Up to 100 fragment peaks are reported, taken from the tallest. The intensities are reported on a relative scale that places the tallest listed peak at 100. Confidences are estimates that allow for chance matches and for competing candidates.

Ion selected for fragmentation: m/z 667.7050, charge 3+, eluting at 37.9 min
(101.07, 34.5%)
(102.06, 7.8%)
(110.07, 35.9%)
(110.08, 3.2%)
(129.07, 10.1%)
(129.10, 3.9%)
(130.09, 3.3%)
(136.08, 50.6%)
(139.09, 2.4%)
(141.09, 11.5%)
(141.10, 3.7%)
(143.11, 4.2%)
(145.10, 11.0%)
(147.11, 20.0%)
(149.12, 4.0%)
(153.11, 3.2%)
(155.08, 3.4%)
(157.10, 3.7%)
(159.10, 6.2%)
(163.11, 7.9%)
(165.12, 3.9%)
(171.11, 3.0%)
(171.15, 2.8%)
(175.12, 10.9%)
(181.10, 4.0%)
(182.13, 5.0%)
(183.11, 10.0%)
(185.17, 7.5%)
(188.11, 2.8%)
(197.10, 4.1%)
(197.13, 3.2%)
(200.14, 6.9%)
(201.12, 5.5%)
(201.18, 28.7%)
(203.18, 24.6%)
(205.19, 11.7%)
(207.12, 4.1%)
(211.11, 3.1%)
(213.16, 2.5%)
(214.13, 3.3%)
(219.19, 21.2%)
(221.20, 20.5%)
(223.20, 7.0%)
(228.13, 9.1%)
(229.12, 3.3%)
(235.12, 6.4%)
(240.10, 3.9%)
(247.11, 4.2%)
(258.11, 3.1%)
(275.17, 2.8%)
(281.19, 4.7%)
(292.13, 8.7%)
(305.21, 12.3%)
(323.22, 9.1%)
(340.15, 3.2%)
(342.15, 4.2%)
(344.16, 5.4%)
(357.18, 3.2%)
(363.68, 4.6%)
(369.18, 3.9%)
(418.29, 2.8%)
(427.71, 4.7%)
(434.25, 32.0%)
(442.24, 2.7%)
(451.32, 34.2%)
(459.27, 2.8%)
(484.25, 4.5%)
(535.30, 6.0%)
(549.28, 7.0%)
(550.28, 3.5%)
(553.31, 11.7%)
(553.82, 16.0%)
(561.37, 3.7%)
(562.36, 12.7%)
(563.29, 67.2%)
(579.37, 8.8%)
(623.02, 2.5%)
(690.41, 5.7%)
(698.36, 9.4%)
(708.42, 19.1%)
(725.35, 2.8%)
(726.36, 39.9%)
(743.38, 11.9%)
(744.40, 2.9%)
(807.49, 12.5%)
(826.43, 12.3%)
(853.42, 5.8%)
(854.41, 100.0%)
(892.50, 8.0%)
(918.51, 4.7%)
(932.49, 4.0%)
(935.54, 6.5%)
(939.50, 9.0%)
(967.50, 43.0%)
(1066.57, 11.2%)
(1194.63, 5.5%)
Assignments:
101.07  imm. Q
102.06  imm. E
136.08  imm. Y
200.14  internal VQ-CO
201.12  internal VE-CO
211.11  internal VE-H2O
228.13  internal VQ
229.12  internal VE
434.25  b1
451.32  y1
459.27  y5-H2O²⁺
535.30  a2
562.36  y2-NH3
563.29  b2
579.37  y2
690.41  y3-H2O
698.36  a3
708.42  y3
726.36  b3
807.49  y4
826.43  a4
854.41  b4
918.51  y5-NH3
935.54  y5
939.50  a5
967.50  b5
1066.57  b6
1194.63  b7
Sequences that fit:
- (+304.21)-EEYQLVQVEQK(+304.21) (0.99)
PTMs: an iTRAQ 8-plex tag on the N-terminus and an iTRAQ 8-plex tag on K11; Molecular formula: C75[13C]14H145N21[15N]2O28; Precursor error: -5.4 ppm; Share of listed intensity explained: 53%; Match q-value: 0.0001; From protein: Nucleolar RNA helicase 2 (DDX21, A0A452DKJ9); Location: 516-526; Taxon: Capra hircus; Measured neutral mass: 2000.093 Da; Order not shown by the fragments: none

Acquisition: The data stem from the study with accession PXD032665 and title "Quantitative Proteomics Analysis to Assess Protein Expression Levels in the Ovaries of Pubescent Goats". Sampled organism(s): Capra hircus. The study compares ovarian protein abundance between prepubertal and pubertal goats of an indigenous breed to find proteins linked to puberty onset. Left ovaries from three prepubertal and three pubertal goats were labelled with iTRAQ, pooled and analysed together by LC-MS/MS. Enzyme used for proteolysis: trypsin. Instrument for these spectra: Q Exactive HF.